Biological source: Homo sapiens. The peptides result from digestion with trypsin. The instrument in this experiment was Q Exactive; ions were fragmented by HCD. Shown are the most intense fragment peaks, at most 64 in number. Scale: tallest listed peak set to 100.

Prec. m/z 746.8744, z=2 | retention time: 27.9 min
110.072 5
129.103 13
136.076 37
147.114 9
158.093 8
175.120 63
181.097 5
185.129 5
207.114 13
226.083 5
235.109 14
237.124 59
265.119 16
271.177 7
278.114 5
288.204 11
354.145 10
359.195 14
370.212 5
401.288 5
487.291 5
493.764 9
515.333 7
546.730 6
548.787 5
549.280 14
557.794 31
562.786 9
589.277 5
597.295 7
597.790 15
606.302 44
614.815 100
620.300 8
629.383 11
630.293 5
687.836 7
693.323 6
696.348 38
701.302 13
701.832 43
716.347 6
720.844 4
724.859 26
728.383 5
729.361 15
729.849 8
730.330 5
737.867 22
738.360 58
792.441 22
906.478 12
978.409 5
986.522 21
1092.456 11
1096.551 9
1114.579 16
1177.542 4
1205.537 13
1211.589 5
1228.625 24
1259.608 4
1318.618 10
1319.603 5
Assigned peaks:
mz,ion
110.072,imm H
136.076,imm Y
158.093,y1-17
175.120,y1
237.124,a2
265.119,b2
271.177,y2-17
278.114,internal YN
288.204,y2
401.288,y3
493.764,y7^2
515.333,y4
546.730,b8^2
549.280,y8-17^2
557.794,y8^2
606.302,y9-17^2
614.815,y9^2
687.836,y10-17^2
696.348,y10^2
701.302,b5
737.867,precursor-18^2
738.360,precursor-17^2
792.441,y6
978.409,b7
986.522,y7
1092.456,b8
1114.579,y8
1177.542,a9
1205.537,b9
1211.589,y9-17
1228.625,y9
1318.618,b10
Possible identities:
  TYNQH(+57.02)YNNLLR (0.90)
Modifications: carbamidomethylation on H5
Molecular formula: C65H97N21O20
Precursor error: +8.3 ppm
Share of listed intensity explained: 69%
Bonds covered: 9 of 10
Species: Homo sapiens
Neutral mass: 1491.734 Da
Residues the ladder does not order: Y6-N7